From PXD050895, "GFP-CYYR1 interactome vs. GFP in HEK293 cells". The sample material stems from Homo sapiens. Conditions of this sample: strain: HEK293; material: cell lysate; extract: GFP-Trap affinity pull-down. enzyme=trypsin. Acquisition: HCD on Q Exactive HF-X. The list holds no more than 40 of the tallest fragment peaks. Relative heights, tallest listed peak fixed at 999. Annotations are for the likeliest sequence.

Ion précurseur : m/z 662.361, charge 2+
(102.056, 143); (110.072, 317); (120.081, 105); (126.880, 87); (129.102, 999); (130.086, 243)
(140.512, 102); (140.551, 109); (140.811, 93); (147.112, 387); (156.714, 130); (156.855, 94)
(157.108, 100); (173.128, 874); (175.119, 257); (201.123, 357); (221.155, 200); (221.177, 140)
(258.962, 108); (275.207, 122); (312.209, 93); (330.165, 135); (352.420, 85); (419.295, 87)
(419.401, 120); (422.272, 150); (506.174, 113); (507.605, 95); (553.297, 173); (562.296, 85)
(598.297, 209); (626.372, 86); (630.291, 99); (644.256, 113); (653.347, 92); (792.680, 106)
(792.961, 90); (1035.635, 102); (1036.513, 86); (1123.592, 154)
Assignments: immonium E (102.06) | immonium F (120.08) | y(1)-H2O (129.10) | y(1)-NH3 (130.09) | y(1) (147.11) | a(2) (173.13) | b(2) (201.12) | y(2) (275.21) | b(3) (330.17) | y(3) (422.27) | y(9)-H2O 2+ (553.30) | y(9) 2+ (562.30) | prec-H2O 2+ (653.35) | y(9) (1123.59)
First choice: SLEDKSLEFKK (0.99)
PTMs: none | Calculated monoisotopic mass: 1322.7082 Da | Protein's organism: Homo sapiens | Neutral mass: 1322.707 Da | Order not fixed by the main ion series: S1-L2, D4-E8